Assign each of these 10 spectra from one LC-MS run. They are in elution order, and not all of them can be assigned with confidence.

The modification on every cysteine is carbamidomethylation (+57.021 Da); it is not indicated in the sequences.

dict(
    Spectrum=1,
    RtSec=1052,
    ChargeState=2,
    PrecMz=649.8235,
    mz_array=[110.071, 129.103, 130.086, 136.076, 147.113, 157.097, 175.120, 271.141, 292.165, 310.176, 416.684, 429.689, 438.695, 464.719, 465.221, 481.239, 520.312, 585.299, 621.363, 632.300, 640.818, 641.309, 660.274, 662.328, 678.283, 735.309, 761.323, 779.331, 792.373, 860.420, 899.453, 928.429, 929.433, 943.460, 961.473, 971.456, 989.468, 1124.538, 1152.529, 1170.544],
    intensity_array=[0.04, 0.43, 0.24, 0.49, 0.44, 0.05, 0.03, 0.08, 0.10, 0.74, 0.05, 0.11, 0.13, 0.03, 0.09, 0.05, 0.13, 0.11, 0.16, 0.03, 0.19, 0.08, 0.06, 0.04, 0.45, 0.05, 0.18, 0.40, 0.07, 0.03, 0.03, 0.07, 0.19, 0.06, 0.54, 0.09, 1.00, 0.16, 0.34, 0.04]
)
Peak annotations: 147.113 -> y1 | 310.176 -> y2 | 520.312 -> y4 | 621.363 -> y5 | 899.453 -> y7 | 585.299 -> y10++ | 678.283 -> b6 | 779.331 -> b7 | 438.695 -> b8++ | 989.468 -> b9 | 1152.529 -> b10 | 129.103 -> y1-H2O | 130.086 -> y1-NH3 | 292.165 -> y2-H2O | 660.274 -> b6-H2O | 761.323 -> b7-H2O | 429.689 -> b8-H2O++ | 971.456 -> b9-H2O | 961.473 -> a9 | 1124.538 -> a10 | 640.818 -> parent-H2O++ | 641.309 -> parent-NH3++ | 136.076 -> imm. Y
Interpretation: EGGRYDTPIYK
Certainty: 0.99
Modified residues: none | Elemental formula: C58H87N15O19 | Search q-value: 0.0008 | Organism: Sordaria macrospora | Order taken from the database: G2-R4, Y5-D6

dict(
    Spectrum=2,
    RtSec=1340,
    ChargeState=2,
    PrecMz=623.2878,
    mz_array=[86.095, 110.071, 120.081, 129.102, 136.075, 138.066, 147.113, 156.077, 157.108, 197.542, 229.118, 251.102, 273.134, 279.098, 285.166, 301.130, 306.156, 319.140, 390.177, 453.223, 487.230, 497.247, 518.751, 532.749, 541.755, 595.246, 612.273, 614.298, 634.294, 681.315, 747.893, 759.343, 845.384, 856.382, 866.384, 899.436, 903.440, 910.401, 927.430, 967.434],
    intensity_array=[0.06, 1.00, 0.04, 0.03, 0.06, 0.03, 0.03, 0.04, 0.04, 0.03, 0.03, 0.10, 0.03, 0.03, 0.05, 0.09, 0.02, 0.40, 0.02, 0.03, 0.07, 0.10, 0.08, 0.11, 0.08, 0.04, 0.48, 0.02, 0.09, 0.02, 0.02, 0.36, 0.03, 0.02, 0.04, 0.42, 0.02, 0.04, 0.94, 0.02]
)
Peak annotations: 319.140 -> y2 | 390.177 -> y3 | 487.230 -> y4 | 634.294 -> y5 | 285.166 -> b2 | 497.247 -> b4 | 612.273 -> b5 | 759.343 -> b6 | 856.382 -> b7 | 927.430 -> b8 | 532.749 -> b9++ | 301.130 -> y2-H2O | 595.246 -> b5-NH3 | 910.401 -> b8-NH3 | 899.436 -> a8 | 306.156 -> int. PAH | 453.223 -> int. FPAH | 110.071 -> imm. H | 120.081 -> imm. F | 136.075 -> imm. Y
Interpretation: RQPDDFPAHY
Certainty: 0.99
Modified residues: none | Elemental formula: C56H76N16O17 | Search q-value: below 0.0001 | Organism: Sordaria macrospora | Order taken from the database: R1-Q2, P3-D4

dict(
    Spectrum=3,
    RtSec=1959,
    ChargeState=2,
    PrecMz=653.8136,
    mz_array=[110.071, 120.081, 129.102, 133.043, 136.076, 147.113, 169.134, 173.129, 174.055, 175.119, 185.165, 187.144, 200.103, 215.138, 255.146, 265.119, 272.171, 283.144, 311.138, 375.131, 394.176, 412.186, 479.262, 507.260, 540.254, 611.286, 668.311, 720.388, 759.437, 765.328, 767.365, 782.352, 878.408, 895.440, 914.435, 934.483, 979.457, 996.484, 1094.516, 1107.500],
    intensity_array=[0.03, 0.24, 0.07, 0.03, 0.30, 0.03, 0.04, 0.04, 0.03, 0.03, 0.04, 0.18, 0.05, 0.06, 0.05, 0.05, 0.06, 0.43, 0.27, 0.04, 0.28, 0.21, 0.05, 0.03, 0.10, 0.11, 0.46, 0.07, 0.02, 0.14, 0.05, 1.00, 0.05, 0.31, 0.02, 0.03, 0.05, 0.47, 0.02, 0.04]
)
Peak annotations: 175.119 -> y1 | 272.171 -> y2 | 540.254 -> y5 | 611.286 -> y6 | 668.311 -> y7 | 782.352 -> y8 | 895.440 -> y9 | 996.484 -> y10 | 311.138 -> b2 | 412.186 -> b3 | 767.365 -> b7 | 255.146 -> y2-NH3 | 765.328 -> y8-NH3 | 878.408 -> y9-NH3 | 979.457 -> y10-NH3 | 394.176 -> b3-H2O | 507.260 -> b4-H2O | 283.144 -> a2 | 187.144 -> int. TI-CO | 215.138 -> int. TI | 265.119 -> int. YT | 120.081 -> imm. F | 136.076 -> imm. Y
Interpretation: FYTINGAN(-17.03)GNPR
Certainty: 0.35
Also possible: FYTINGANGN(-17.03)PR (confidence 0.35); another sequence or form (confidence 0.30)

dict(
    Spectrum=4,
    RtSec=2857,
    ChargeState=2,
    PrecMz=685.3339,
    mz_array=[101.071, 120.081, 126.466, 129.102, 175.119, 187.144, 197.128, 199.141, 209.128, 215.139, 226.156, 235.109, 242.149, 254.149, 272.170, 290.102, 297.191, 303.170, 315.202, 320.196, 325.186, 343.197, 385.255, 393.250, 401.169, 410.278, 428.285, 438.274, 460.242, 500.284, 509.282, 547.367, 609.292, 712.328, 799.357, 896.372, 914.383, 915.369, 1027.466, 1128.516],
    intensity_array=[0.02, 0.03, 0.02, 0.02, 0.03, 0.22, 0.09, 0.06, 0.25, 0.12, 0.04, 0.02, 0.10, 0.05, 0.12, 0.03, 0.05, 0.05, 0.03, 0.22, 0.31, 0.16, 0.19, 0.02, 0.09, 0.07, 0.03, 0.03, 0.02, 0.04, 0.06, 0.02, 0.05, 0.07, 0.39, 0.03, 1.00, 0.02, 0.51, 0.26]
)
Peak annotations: 175.119 -> y1 | 272.170 -> y2 | 385.255 -> y3 | 500.284 -> y4 | 712.328 -> y6 | 799.357 -> y7 | 914.383 -> y8 | 1027.466 -> y9 | 1128.516 -> y10 | 242.149 -> b3 | 343.197 -> b4 | 896.372 -> y8-H2O | 325.186 -> b4-H2O | 438.274 -> b5-H2O | 101.071 -> a2 | 315.202 -> a4 | 187.144 -> int. LT-CO | 197.128 -> int. LT-H2O | 215.139 -> int. LT
Interpretation: AGLTIDSN(-17.03)DDLPR
Certainty: 0.75
Also possible: another sequence or form (confidence 0.25)

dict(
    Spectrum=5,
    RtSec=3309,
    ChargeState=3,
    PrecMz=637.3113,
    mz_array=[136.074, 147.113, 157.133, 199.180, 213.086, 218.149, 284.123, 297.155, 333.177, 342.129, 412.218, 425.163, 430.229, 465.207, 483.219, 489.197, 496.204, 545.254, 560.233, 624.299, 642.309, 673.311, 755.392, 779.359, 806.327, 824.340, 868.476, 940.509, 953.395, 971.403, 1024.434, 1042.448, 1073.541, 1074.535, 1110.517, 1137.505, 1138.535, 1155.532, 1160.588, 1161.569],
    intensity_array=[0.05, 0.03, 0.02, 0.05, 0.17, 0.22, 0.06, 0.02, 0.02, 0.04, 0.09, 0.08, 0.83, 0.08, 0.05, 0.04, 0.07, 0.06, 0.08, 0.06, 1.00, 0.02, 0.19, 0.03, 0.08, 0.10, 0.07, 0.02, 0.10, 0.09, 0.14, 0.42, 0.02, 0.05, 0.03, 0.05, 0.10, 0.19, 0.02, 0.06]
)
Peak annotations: 147.113 -> y1 | 218.149 -> y2 | 333.177 -> y3 | 430.229 -> y4 | 545.254 -> y5 | 642.309 -> y6 | 755.392 -> y7 | 868.476 -> y8 | 483.219 -> b5 | 824.340 -> b8 | 971.403 -> b9 | 1042.448 -> b10 | 1155.532 -> b11 | 412.218 -> y4-H2O | 624.299 -> y6-H2O | 465.207 -> b5-H2O | 806.327 -> b8-H2O | 953.395 -> b9-H2O | 1024.434 -> b10-H2O | 213.086 -> int. PD | 284.123 -> int. PDA | 297.155 -> int. D(-18.01)AK | 342.129 -> int. PDE | 425.163 -> int. PDPD | 489.197 -> int. PDEF | 496.204 -> int. PDPDA | 560.233 -> int. PDEFA
Interpretation: EGD(-18.01)AKPDEFAIIPDPDAK
Certainty: 0.65
Also possible: EGDAKPD(-18.01)EFAIIPDPDAK (confidence 0.10); E(-18.01)GDAKPDEFAIIPDPDAK (confidence 0.05); another sequence or form (confidence 0.20)
Organism: Sordaria macrospora

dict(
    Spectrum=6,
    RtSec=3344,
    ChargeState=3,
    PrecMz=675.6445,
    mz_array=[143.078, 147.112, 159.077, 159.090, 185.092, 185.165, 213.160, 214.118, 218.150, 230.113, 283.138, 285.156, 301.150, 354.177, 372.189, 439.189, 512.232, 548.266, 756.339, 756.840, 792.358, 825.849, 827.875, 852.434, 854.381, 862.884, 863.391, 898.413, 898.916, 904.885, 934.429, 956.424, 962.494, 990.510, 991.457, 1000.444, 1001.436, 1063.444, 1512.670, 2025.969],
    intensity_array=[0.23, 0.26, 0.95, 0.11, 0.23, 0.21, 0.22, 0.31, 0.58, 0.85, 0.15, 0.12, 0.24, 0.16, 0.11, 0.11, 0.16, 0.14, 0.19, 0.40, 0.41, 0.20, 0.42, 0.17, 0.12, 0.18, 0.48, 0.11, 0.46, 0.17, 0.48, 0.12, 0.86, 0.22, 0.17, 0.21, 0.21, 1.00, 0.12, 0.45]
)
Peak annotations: 147.112 -> y1 | 218.150 -> y2 | 548.266 -> y5 | 962.494 -> y9 | 756.339 -> y14++ | 862.884 -> y17++ | 898.413 -> y18++ | 159.077 -> b2 | 230.113 -> b3 | 301.150 -> b4 | 372.189 -> b5 | 1063.444 -> b12 | 854.381 -> y17-NH3++ | 283.138 -> b4-H2O | 354.177 -> b5-H2O | 214.118 -> int. VN | 285.156 -> int. AVN
Interpretation: SAAAAAAPVEADPFAVNTDAK + a calcium ion in place of two protons (+37.947 Da) (site open)
Certainty: 0.40
Also possible: another sequence or form (confidence 0.60)

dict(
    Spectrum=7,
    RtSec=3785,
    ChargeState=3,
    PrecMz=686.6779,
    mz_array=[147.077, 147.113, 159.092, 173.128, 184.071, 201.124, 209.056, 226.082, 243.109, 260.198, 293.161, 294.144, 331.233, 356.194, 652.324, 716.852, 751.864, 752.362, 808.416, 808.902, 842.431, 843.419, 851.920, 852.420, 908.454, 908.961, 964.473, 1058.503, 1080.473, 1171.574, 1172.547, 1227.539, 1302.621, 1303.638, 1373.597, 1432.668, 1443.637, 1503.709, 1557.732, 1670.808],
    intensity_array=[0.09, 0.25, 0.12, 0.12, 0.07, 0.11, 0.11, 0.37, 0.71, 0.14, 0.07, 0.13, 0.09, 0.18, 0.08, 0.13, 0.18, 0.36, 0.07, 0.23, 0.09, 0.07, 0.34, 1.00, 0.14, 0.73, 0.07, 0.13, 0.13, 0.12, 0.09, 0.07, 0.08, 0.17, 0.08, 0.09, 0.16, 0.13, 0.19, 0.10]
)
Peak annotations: 147.113 -> y1 | 260.198 -> y2 | 331.233 -> y3 | 842.431 -> y7 | 1058.503 -> y9 | 1171.574 -> y10 | 1302.621 -> y11 | 751.864 -> y13++ | 808.416 -> y14++ | 851.920 -> y15++ | 908.454 -> y16++ | 243.109 -> b2 | 356.194 -> b3 | 843.419 -> y15-NH3++ | 226.082 -> b2-NH3
Interpretation: NQISLAEMITDRD(-18.01)EEALK
Certainty: 0.45
Also possible: NQISLAEMITD(-18.01)RDEEALK (confidence 0.30); NQISLAEMITDRDEE(-18.01)ALK (confidence 0.05); NQISLAEMITDRDE(-18.01)EALK (confidence 0.05); another sequence or form (confidence 0.15)
Organism: Sordaria macrospora

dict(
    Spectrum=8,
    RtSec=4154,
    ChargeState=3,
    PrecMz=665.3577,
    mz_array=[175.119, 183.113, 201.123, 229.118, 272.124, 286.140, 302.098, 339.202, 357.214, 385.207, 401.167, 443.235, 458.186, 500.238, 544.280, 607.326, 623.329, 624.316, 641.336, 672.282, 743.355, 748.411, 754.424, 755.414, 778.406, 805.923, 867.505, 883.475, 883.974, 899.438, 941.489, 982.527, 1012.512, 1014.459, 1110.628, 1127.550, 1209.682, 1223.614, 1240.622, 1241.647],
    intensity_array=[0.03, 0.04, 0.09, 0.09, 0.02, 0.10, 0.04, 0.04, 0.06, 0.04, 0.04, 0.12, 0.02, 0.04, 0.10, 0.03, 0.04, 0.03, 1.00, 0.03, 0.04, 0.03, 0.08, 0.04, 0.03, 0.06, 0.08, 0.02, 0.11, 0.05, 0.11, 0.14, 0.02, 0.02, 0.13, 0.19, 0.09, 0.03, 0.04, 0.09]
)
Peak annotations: 175.119 -> y1 | 443.235 -> y5 | 544.280 -> y6 | 641.336 -> y7 | 754.424 -> y8 | 867.505 -> y9 | 982.527 -> y10 | 1110.628 -> y11 | 1209.682 -> y12 | 883.475 -> y18++ | 229.118 -> b2 | 286.140 -> b3 | 385.207 -> b4 | 500.238 -> b5 | 1012.512 -> b10 | 1127.550 -> b11 | 1240.622 -> b12 | 623.329 -> y7-H2O | 624.316 -> y7-NH3 | 1223.614 -> b12-NH3 | 201.123 -> a2 | 357.214 -> a4 | 272.124 -> int. N(+0.98)GV | 302.098 -> int. DAD | 401.167 -> int. VDAD
Interpretation: IN(+0.98)GVDADVVKDIIPTGPGGR
Certainty: 0.95
Modified residues: deamidation on N2 | Elemental formula: C86H144N24O30 | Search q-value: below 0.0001 | Organism: Sordaria macrospora | Order taken from the database: I1-N2, A6-V8, G16-G19

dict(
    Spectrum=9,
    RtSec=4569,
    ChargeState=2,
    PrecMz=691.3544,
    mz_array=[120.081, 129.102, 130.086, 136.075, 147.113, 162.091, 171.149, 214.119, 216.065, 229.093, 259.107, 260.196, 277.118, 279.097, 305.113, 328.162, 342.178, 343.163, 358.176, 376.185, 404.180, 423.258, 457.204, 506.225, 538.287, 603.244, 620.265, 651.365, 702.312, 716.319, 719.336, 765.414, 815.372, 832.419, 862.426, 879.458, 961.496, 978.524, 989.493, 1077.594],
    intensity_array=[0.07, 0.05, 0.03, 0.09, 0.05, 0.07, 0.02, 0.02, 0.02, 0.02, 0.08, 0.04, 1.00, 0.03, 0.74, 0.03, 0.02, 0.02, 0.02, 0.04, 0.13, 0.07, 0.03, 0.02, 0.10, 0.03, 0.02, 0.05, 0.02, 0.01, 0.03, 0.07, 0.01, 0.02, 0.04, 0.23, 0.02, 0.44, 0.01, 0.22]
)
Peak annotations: 147.113 -> y1 | 260.196 -> y2 | 423.258 -> y3 | 538.287 -> y4 | 651.365 -> y5 | 765.414 -> y6 | 879.458 -> y7 | 978.524 -> y8 | 1077.594 -> y9 | 305.113 -> b2 | 404.180 -> b3 | 129.102 -> y1-H2O | 130.086 -> y1-NH3 | 862.426 -> y7-NH3 | 961.496 -> y8-NH3 | 277.118 -> a2 | 376.185 -> a3 | 214.119 -> int. VN | 229.093 -> int. NN | 279.097 -> int. DY | 328.162 -> int. VNN | 342.178 -> int. NNI | 343.163 -> int. NID | 457.204 -> int. NNID | 506.225 -> int. NIDY | 136.075 -> imm. Y
Interpretation: (+26.02)-DYVVNNIDYLK
Certainty: 0.85
Also possible: another sequence or form (confidence 0.15)
Modified residues: an acetaldehyde adduct on the N-terminus | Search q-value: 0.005 | Organism: Sordaria macrospora | Order taken from the database: D1-Y2

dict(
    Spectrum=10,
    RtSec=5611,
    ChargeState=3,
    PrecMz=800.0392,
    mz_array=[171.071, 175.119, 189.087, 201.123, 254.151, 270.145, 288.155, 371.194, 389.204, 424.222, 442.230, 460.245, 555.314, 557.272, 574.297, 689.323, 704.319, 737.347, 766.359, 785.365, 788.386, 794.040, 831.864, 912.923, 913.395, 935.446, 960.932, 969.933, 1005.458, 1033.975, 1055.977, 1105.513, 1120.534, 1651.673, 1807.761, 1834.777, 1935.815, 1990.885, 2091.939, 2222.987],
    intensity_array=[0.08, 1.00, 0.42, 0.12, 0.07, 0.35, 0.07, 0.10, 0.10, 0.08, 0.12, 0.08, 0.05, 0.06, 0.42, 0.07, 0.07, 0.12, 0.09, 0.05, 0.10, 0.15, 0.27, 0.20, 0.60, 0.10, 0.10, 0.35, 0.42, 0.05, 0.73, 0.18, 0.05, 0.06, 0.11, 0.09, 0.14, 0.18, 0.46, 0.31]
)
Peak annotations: none
Interpretation: not identified

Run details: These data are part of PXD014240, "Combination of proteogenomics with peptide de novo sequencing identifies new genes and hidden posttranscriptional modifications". Species sampled: Sordaria macrospora. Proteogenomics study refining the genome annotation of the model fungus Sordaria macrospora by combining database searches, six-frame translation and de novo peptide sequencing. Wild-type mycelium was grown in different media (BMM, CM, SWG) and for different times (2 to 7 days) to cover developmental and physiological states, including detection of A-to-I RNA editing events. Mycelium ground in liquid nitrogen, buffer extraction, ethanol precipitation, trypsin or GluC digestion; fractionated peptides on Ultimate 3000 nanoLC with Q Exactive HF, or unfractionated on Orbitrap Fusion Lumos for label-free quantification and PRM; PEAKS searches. Enzyme: trypsin.